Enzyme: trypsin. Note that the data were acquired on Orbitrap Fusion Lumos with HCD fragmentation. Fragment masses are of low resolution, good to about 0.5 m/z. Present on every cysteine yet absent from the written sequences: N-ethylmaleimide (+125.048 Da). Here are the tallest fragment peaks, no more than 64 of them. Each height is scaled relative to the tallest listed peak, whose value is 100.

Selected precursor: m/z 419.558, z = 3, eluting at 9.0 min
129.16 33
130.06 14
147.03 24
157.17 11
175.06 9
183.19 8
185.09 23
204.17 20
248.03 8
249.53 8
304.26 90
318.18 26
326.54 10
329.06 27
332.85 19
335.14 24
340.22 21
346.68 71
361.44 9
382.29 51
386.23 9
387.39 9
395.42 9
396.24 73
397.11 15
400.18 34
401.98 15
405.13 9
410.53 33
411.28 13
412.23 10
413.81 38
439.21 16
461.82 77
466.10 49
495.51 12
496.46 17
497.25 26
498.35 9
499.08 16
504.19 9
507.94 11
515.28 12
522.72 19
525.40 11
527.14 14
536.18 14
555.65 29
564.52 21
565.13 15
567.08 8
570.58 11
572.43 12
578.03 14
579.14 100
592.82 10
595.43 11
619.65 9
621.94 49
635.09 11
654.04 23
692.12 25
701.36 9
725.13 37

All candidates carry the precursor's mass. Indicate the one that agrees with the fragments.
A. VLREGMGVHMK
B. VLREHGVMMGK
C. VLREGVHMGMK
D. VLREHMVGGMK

B, namely VLREHGVMMGK. Ion matches (b and y): 7 for A, 19 for B, 12 for C and 12 for D.

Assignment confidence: very high
Identified fragments: [(147.03, "y1"), (204.17, "y2"), (335.14, "y3"), (466.10, "y4"), (565.13, "y5"), (522.72, "y9++"), (579.14, "y10++"), (346.68, "b6++"), (396.24, "b7++"), (461.82, "b8++"), (527.14, "b9++"), (555.65, "b10++"), (129.16, "y1-H2O"), (185.09, "a2 or b3++"), (413.81, "p-H2O+++")]